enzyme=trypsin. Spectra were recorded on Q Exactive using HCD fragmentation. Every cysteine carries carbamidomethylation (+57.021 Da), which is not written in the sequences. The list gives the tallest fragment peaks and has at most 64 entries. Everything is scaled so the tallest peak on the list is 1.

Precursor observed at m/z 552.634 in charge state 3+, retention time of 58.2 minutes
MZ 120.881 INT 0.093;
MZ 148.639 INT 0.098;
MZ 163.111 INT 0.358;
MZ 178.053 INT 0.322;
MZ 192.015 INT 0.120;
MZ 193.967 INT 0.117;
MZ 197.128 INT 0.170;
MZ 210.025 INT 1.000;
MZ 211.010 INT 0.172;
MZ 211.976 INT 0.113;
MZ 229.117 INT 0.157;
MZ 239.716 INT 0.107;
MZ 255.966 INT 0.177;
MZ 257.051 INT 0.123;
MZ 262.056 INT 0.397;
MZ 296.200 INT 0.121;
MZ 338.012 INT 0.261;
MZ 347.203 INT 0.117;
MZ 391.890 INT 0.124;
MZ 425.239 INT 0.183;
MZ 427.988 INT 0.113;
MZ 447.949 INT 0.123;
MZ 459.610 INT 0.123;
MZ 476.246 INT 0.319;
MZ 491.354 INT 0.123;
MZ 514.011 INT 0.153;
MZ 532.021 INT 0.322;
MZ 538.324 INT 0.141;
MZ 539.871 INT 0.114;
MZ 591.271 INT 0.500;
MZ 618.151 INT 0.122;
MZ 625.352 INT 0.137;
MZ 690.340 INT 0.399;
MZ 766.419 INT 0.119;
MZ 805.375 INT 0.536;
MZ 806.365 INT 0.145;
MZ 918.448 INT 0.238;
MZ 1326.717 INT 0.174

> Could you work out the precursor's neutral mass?
The expression (m/z − 1.00728) × 3 evaluates to 1654.880 Da.

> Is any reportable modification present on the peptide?
No, none.

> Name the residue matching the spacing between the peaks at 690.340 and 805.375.
The residue matching the gap of 115.035 is aspartate (D), residue mass 115.027.

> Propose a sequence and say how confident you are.
#1 LSPVVEILDVDEATR - 99%

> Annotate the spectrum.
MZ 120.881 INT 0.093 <n/a>;
MZ 148.639 INT 0.098 <n/a>;
MZ 163.111 INT 0.358 <n/a>;
MZ 178.053 INT 0.322 <n/a>;
MZ 192.015 INT 0.120 <n/a>;
MZ 193.967 INT 0.117 <n/a>;
MZ 197.128 INT 0.170 <n/a>;
MZ 210.025 INT 1.000 <n/a>;
MZ 211.010 INT 0.172 <n/a>;
MZ 211.976 INT 0.113 <n/a>;
MZ 229.117 INT 0.157 <n/a>;
MZ 239.716 INT 0.107 <n/a>;
MZ 255.966 INT 0.177 <n/a>;
MZ 257.051 INT 0.123 <n/a>;
MZ 262.056 INT 0.397 <n/a>;
MZ 296.200 INT 0.121 <n/a>;
MZ 338.012 INT 0.261 <n/a>;
MZ 347.203 INT 0.117 <y3>;
MZ 391.890 INT 0.124 <n/a>;
MZ 425.239 INT 0.183 <internal PVVE>;
MZ 427.988 INT 0.113 <n/a>;
MZ 447.949 INT 0.123 <n/a>;
MZ 459.610 INT 0.123 <n/a>;
MZ 476.246 INT 0.319 <y4>;
MZ 491.354 INT 0.123 <n/a>;
MZ 514.011 INT 0.153 <n/a>;
MZ 532.021 INT 0.322 <n/a>;
MZ 538.324 INT 0.141 <internal PVVEI>;
MZ 539.871 INT 0.114 <n/a>;
MZ 591.271 INT 0.500 <y5>;
MZ 618.151 INT 0.122 <n/a>;
MZ 625.352 INT 0.137 <b6>;
MZ 690.340 INT 0.399 <y6>;
MZ 766.419 INT 0.119 <n/a>;
MZ 805.375 INT 0.536 <y7>;
MZ 806.365 INT 0.145 <n/a>;
MZ 918.448 INT 0.238 <y8>;
MZ 1326.717 INT 0.174 <n/a>

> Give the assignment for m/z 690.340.
For m/z 690.340, the assignment is y6: the last 6 residues (VDEATR), charge 1+.

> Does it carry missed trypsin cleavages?
Zero.